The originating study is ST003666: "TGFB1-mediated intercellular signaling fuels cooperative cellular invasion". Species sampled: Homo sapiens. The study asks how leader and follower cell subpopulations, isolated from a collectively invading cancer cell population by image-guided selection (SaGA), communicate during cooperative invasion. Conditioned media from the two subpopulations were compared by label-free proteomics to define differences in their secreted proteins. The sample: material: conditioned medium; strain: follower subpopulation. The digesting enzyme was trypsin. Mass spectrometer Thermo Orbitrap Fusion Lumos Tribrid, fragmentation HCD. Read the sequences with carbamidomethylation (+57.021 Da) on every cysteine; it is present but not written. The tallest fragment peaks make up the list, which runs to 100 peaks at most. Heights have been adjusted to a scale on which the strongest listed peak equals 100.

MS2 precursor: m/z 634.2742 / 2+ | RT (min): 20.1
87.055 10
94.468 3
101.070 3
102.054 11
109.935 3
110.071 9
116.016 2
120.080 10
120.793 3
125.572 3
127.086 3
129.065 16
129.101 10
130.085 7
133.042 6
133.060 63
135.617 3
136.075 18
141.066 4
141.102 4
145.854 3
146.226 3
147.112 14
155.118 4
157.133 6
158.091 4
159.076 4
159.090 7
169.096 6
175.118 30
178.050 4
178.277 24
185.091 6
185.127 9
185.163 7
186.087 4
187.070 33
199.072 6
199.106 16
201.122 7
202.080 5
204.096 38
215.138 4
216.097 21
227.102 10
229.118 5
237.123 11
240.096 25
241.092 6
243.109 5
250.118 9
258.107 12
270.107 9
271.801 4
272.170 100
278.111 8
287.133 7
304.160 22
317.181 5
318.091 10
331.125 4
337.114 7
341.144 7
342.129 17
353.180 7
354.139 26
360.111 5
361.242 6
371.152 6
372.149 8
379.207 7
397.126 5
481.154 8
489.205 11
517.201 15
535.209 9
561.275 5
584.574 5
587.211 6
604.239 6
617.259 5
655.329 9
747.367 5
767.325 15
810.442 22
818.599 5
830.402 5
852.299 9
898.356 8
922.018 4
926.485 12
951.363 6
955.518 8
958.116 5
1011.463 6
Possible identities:
- EQNYSDDVLAN, 99%
Monoisotopic mass: 1266.5364 Da; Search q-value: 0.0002; Species: Homo sapiens; Observed mass: 1266.534 Da; Peptide ends: one end was not made by the enzyme
Fragment ions: 87.055 = Imm-N; 101.070 = Imm-Q; 102.054 = a1; 133.060 = y1; 136.075 = Imm-Y; 186.087 = y2-H2O; 187.070 = y2-NH3; 204.096 = y2; 240.096 = b2-H2O; 258.107 = b2; 317.181 = y3; 318.091 = int(SDD); 354.139 = b3-H2O; 372.149 = b3; 481.154 = int(YSDD); 517.201 = b4-H2O; 535.209 = b4; 852.299 = b7; 951.363 = b8